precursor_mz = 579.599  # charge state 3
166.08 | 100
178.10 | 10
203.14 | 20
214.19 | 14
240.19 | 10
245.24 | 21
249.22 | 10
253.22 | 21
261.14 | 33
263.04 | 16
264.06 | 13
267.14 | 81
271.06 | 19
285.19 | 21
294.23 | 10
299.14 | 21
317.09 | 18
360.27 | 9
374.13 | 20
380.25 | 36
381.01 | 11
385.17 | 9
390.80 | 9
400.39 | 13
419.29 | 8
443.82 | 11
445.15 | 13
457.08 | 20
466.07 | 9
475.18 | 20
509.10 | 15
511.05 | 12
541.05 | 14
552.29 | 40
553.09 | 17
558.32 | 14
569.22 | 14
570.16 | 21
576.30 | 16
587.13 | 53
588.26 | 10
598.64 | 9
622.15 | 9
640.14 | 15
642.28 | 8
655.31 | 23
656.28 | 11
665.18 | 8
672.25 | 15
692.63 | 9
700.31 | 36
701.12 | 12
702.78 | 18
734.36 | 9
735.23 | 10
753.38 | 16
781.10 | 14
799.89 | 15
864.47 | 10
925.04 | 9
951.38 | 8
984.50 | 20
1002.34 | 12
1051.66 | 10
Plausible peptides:
#1 [+42.0106]-NNSNDIVNAIMELTM[+15.9949] (strong)
PTMs: acetylation on the N-terminus and oxidation on M15 | Formula: C70H117N19O28S2 | Calculated mass: 1735.7757 Da | Bond coverage: 10 of 14 | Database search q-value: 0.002 | Observed mass: 1735.775 Da
Peak labels:
166.08 | 100 y1
178.10 | 10 ?
203.14 | 20 ?
214.19 | 14 ?
240.19 | 10 ?
245.24 | 21 ?
249.22 | 10 ?
253.22 | 21 ?
261.14 | 33 ?
263.04 | 16 ?
264.06 | 13 ?
267.14 | 81 y2
271.06 | 19 b2
285.19 | 21 ?
294.23 | 10 ?
299.14 | 21 ?
317.09 | 18 ?
360.27 | 9 ?
374.13 | 20 ?
380.25 | 36 y3
381.01 | 11 ?
385.17 | 9 ?
390.80 | 9 ?
400.39 | 13 b7++
419.29 | 8 ?
443.82 | 11 ?
445.15 | 13 ?
457.08 | 20 ?
466.07 | 9 ?
475.18 | 20 ?
509.10 | 15 y4
511.05 | 12 ?
541.05 | 14 ?
552.29 | 40 ?
553.09 | 17 ?
558.32 | 14 ?
569.22 | 14 b5-H2O
570.16 | 21 b5-NH3
576.30 | 16 ?
587.13 | 53 b5
588.26 | 10 b5 isotope
598.64 | 9 ?
622.15 | 9 ?
640.14 | 15 y5
642.28 | 8 ?
655.31 | 23 ?
656.28 | 11 ?
665.18 | 8 ?
672.25 | 15 ?
692.63 | 9 ?
700.31 | 36 b6
701.12 | 12 b6 isotope
702.78 | 18 ?
734.36 | 9 ?
735.23 | 10 ?
753.38 | 16 y6
781.10 | 14 ?
799.89 | 15 ?
864.47 | 10 ?
925.04 | 9 ?
951.38 | 8 ?
984.50 | 20 b9
1002.34 | 12 ?
1051.66 | 10 ?

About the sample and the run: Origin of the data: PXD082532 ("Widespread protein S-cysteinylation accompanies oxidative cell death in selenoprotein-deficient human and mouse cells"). The study's record names Homo sapiens and Mus musculus. The sample: extract: in-gel tryptic digest. Protease: trypsin. Spectra were acquired by HCD fragmentation; the instrument was Orbitrap Fusion Lumos. Fragment masses are of low resolution, good to about 0.5 m/z.